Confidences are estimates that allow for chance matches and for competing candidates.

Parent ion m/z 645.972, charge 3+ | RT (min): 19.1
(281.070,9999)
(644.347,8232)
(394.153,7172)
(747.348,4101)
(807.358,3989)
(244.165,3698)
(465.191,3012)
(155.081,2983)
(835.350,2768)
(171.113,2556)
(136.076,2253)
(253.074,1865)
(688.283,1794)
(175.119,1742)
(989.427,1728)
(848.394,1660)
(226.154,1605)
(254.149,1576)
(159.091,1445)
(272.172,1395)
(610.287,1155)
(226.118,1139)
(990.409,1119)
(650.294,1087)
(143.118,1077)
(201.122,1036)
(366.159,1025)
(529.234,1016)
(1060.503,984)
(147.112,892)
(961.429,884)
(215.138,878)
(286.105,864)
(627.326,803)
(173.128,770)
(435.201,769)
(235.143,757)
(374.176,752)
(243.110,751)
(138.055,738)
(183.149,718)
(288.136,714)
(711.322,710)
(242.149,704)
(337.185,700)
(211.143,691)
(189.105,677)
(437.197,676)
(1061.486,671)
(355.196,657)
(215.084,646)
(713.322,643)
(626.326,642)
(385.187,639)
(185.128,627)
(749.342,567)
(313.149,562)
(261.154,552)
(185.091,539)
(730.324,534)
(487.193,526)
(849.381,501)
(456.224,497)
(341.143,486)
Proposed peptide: ERQNCGFPGVTPSQCANK
Confidence in the match: 99%
Elemental formula: C79H126N26O27S2
Calculated mass: 1934.8727 Da
Cleavages seen: 9 of 17
Protein match: Trefoil factor 1 (TFF1, P04155)
Species: Homo sapiens
Measured neutral mass: 1934.894 Da
Stretches of unproven order: E1-G6, P8-G9, S13-Q14, C15-A16
Peak assignments: 147.112 y1 | 261.154 y2 | 374.176 y7²⁺ | 435.201 y4 | 650.294 y6 | 688.283 b6 | 730.324 y7-NH3 | 747.348 y7 | 807.358 a7 | 835.350 b7 | 848.394 y8 | 961.429 a9 | 989.427 b9

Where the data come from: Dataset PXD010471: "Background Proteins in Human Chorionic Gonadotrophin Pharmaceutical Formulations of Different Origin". Sample source (organism): Homo sapiens. For digestion, trypsin was used. Instrument = Q Exactive; fragmentation = HCD.